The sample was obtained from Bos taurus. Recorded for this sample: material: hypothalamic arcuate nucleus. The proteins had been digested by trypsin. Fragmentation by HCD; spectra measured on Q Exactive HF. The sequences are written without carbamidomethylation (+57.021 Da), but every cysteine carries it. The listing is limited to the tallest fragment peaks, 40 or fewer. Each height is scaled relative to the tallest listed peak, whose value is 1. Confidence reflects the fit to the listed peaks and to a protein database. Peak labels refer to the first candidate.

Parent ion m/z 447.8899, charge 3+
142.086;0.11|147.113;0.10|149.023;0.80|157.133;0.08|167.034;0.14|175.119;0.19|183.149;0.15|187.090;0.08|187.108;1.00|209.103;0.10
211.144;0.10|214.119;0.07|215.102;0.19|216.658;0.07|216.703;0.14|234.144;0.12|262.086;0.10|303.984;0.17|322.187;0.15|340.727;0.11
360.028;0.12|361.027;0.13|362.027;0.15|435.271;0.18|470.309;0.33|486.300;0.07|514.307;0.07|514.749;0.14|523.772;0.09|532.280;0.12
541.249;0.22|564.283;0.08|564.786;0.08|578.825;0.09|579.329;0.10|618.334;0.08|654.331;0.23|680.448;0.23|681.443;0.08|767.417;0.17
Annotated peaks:
* 175.119 = y1
* 187.108 = a2
* 215.102 = b2
* 514.749 = y8^2
* 541.249 = y4
* 564.283 = y9^2
* 564.786 = y9^2+i
* 654.331 = y5
* 767.417 = y6
Rank 1: DVVNM[+15.9949]LLNHDR
ID confidence: high
Modified residues: oxidation on M5
Formula: C55H92N18O19S
Precursor mass error: -2.1 ppm
Share of listed intensity explained: 34%
Cleavages seen: 6 of 10
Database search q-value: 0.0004
From protein: Glycogen phosphorylase, brain form (PYGB, Q3B7M9)
Protein positions: 761-771
Taxon: Bos taurus
Neutral mass: 1340.648 Da